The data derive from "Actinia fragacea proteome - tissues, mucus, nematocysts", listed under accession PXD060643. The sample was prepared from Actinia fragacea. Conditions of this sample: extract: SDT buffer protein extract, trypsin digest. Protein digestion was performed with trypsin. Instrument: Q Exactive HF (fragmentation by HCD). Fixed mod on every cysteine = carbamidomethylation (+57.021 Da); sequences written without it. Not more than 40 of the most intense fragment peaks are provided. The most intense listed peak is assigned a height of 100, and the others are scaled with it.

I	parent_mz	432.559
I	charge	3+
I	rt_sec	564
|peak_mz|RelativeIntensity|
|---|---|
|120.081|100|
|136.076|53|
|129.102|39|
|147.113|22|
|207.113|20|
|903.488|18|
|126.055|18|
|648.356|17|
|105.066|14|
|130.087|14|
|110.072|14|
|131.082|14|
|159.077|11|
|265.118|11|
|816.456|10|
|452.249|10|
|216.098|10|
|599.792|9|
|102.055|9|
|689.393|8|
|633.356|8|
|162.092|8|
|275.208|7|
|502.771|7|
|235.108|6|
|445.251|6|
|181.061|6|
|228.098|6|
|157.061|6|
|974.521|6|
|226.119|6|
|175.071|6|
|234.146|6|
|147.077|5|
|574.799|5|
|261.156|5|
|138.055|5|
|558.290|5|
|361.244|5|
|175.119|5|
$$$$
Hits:
#1 FSSASGNQEIKK	near certain
Mods: none | Monoisotopic mass: 1294.6517 Da | Bonds covered: 7 of 11 | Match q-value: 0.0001 | From protein: SH3 domain-binding glutamic acid-rich-like protein (LOC116303176, A0A6P8INB4) | Neutral mass: 1294.655 Da | Peptide ends: one end was not made by the enzyme
Fragment ions: 102.055: E immonium, 120.081: F immonium, 129.102: y1-H2O, 130.087: y1-NH3, 131.082: internal-SA-CO, 147.077: internal-SS-CO, 147.113: y1, 157.061: internal-SS-H2O, 159.077: internal-SA, 175.071: internal-SS, 207.113: a2, 216.098: internal-ASG, 235.108: b2, 275.208: y2, 452.249: y8²⁺, 574.799: y11²⁺, 816.456: y7, 903.488: y8, 974.521: y9